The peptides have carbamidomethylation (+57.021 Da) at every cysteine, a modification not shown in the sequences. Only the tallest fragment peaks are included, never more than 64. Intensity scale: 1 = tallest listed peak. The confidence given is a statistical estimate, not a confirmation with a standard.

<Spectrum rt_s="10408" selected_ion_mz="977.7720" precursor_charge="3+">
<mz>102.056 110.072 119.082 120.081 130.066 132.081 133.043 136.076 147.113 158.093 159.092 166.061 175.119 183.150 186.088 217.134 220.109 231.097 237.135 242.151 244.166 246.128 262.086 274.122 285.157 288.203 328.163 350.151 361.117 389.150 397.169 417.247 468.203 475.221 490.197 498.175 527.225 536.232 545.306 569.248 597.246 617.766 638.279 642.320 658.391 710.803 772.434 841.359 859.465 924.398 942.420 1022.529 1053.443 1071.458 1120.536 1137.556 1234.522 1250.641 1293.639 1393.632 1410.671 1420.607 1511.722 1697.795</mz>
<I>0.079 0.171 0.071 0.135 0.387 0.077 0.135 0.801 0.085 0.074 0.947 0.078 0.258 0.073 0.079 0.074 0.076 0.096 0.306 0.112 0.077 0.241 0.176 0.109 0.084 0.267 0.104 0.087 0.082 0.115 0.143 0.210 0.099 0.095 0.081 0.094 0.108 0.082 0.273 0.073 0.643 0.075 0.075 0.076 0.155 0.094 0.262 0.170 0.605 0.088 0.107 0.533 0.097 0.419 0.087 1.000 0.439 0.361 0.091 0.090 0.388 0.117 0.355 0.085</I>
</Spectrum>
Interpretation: VHCAEPFTEYWTCIDYSNLQELR (confidence 0.99)
Mods: only the fixed ones
Precursor error: -2.1 ppm
Share of listed intensity explained: 87%
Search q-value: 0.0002
Protein: NADH dehydrogenase [ubiquinone] 1 alpha subcomplex subunit 8 (NDUFA8, A0A8V1ADS5)
Location: 76-98
Order not fixed by the main ion series: V1-H2, P6-T8
Matched peaks:
* 102.056 = imm(E)
* 110.072 = imm(H)
* 120.081 = imm(F)
* 133.043 = imm(C(cam))
* 136.076 = imm(Y)
* 158.093 = y1-NH3
* 159.092 = imm(W)
* 175.119 = y1
* 231.097 = internal TE
* 237.135 = b2
* 242.151 = internal LQ
* 246.128 = internal CI-CO
* 262.086 = internal TC
* 274.122 = internal CI
* 288.203 = y2
* 350.151 = internal YW
* 361.117 = internal CAE
* 389.150 = internal CID
* 397.169 = b3
* 417.247 = y3
* 468.203 = b4
* 475.221 = internal EPFT
* 490.197 = internal TCID
* 498.175 = internal HCAE
* 527.225 = b9-H2O²⁺
* 536.232 = b9²⁺
* 545.306 = y4
* 569.248 = a5
* 597.246 = b5
* 617.766 = b10²⁺
* 638.279 = internal PFTEY
* 658.391 = y5
* 710.803 = b11²⁺
* 772.434 = y6
* 859.465 = y7
* 924.398 = b8-H2O
* 942.420 = b8
* 1022.529 = y8
* 1053.443 = b9-H2O
* 1071.458 = b9
* 1120.536 = y9-NH3
* 1137.556 = y9
* 1234.522 = b10
* 1250.641 = y10
* 1410.671 = y11
* 1420.607 = b11
* 1511.722 = y12
* 1697.795 = y13

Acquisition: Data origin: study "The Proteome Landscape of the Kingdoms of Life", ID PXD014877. Experimental condition: organism: Gallus gallus; fraction: high-pH fraction 7. Digest: trypsin. Instrument: Q Exactive (fragmentation by HCD).